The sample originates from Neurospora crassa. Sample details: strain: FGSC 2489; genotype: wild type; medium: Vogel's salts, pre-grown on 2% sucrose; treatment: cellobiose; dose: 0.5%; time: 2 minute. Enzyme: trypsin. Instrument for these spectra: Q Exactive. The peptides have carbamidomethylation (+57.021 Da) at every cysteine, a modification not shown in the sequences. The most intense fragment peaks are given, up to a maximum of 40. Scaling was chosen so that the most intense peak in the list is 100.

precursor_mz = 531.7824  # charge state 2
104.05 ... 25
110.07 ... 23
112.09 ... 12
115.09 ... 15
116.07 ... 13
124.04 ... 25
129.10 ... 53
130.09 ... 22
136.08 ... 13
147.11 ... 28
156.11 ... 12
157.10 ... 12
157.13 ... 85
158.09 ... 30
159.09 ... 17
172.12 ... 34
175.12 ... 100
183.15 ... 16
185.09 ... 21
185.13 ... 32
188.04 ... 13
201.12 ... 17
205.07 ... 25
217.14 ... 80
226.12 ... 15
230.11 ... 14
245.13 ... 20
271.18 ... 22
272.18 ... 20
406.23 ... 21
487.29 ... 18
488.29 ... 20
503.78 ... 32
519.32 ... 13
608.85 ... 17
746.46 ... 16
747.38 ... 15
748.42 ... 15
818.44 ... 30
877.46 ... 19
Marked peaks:
* 104.05 = Imm-M
* 129.10 = y1-H2O
* 130.09 = y1-NH3
* 147.11 = y1
* 217.14 = a2
* 245.13 = b2
* 818.44 = y9
Candidates, best first:
1) MLASAANGSLK: toss-up, 60%
2) none of these: toss-up, 40%